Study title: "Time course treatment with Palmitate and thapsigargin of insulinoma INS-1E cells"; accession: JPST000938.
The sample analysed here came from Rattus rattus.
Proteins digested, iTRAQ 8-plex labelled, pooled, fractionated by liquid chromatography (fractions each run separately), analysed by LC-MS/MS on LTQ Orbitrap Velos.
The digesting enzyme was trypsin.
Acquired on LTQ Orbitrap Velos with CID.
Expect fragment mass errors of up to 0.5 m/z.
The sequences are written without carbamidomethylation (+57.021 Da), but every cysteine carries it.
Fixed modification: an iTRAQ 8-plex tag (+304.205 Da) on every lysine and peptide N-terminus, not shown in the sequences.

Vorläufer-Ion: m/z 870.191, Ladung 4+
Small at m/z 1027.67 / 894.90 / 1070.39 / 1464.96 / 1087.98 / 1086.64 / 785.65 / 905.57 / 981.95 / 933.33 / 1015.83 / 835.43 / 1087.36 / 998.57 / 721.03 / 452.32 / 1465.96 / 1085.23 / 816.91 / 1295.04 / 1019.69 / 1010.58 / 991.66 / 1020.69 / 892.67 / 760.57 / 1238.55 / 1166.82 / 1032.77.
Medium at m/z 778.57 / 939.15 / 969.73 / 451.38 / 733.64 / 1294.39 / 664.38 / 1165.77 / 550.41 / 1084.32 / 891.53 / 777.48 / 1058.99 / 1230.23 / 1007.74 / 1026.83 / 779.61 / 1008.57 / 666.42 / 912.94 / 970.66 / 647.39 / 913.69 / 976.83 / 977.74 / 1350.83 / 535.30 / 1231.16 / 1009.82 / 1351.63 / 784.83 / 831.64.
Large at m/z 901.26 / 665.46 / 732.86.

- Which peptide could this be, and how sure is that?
  EM[Oxidation]AEIRDQM[Oxidation]QQQLNDYEQLLDVK
Certainty: very strong
Other contenders: none

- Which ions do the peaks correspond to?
  y1	451.38
y2	550.41
y3	665.46
y4	778.57
b9^2	721.03
b12^2	912.94
b13^2	969.73
b14^2	1026.83
b17^2	1230.23
b18^2	1294.39
b19^2	1350.83
b21^2	1464.96
y4-H2O	760.57
y5 or y12^2	891.53
b15^2 or y15-H2O^2	1084.32
b16^2 or b7	1165.77
y1+i	452.32
y3+i	666.42
y4+i	779.61

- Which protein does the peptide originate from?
  Lamin-B1 (Lmnb1, P70615, Rattus norvegicus), residues 345 to 367 (shared; other genes: 1).